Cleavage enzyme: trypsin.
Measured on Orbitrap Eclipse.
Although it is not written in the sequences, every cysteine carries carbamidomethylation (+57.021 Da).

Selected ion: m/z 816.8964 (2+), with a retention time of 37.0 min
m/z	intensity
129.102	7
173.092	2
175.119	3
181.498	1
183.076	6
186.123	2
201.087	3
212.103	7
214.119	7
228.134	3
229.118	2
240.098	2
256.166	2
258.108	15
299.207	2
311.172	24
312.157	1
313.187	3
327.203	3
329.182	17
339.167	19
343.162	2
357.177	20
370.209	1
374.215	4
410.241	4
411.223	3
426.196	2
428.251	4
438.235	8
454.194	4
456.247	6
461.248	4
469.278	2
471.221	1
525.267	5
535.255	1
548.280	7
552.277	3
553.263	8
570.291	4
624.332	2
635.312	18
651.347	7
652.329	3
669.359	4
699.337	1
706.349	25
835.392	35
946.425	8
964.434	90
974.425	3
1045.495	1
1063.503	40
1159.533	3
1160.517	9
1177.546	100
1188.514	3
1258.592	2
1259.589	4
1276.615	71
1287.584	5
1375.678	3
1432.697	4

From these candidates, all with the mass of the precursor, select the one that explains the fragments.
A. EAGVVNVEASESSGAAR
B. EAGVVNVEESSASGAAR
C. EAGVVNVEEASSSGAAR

C; EAGVVNVEEASSSGAAR. Compare the matched b and y ions: 18 for A, 18 for B and 20 for C.

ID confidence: high, 99%
Fragment matches: [(1177.546, "y(12)"), (964.434, "y(10)"), (1276.615, "y(13)"), (1063.503, "y(11)"), (835.392, "y(9)"), (706.349, "y(8)"), (357.177, "b(4)"), (339.167, "b(4)-H2O"), (635.312, "y(7)"), (329.182, "a(4)"), (258.108, "b(3)"), (1160.517, "y(12)-NH3"), (553.263, "b(6)-NH3"), (946.425, "y(10)-H2O"), (438.235, "b(5)-H2O"), (651.347, "b(7)-H2O"), (548.280, "y(6)"), (214.119, "int(VN)"), (183.076, "b(2)-H2O"), (456.247, "b(5)"), (461.248, "y(5)"), (570.291, "b(6)"), (669.359, "b(7)"), (374.215, "y(4)"), (1432.697, "y(15)"), (428.251, "a(5)"), (1259.589, "b(13)"), (313.187, "int(VVN)"), (652.329, "b(7)-NH3"), (1159.533, "y(12)-H2O"), (228.134, "int(AGV)"), (552.277, "b(6)-H2O"), (327.203, "int(AGVV)"), (1375.678, "y(14)"), (175.119, "y(1)"), (201.087, "b(2)"), (240.098, "b(3)-H2O"), (173.092, "a(2)"), (256.166, "int(GVV)"), (186.123, "int(VN-CO)"), (343.162, "int(NVE)"), (229.118, "int(VE)"), (370.209, "int(GVVN)"), (1045.495, "y(11)-H2O")]